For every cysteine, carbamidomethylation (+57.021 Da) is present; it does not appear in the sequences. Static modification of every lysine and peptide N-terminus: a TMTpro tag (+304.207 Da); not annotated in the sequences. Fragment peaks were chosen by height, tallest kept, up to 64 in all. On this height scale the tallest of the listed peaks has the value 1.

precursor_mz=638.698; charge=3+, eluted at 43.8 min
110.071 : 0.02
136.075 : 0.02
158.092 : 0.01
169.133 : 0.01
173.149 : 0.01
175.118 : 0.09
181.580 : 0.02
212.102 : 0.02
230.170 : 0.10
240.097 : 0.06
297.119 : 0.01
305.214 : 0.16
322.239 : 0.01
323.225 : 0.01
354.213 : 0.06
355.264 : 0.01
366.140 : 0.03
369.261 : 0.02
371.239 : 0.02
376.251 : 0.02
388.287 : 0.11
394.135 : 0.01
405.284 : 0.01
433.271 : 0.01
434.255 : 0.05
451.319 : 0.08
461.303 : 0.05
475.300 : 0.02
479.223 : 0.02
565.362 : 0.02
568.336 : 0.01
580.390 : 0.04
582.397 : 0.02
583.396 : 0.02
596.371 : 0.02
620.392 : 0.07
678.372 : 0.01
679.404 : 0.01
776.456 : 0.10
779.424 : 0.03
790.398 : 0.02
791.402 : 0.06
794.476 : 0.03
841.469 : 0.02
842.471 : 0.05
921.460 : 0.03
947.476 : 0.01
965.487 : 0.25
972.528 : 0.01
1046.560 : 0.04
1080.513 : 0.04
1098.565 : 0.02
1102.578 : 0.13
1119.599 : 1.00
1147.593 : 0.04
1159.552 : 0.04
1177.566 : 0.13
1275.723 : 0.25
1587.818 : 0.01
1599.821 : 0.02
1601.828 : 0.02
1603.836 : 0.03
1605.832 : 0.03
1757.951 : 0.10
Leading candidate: KPN[Deamidated]GETSTTTIR [firm, 99%]
Calculated monoisotopic mass: 1913.0715 Da; Bond coverage: 6 of 11; Taxon: Mus musculus; Precursor neutral mass: 1913.072 Da; Order taken from the database: G4-E5, S7-I11
Annotation: y(9) at 965.487, intact tag at 305.214, y(11) at 1177.566, y(1) at 175.118, y(10) at 1080.513, y(11)-H2O at 1159.552, y(7) at 779.424, y(3)-H2O at 371.239, b(3)++ at 475.300, b(1)++ at 369.261, b(5)++ at 568.336, y(6) at 678.372, y(9)-H2O at 947.476, y(1)-NH3 at 158.092

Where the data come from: Sample from Mus musculus. Sample details: material: chondrocytes; extract: total protein (unenriched); fraction: 04. Proteolysis was carried out with trypsin. MS instrument: Orbitrap Fusion Lumos.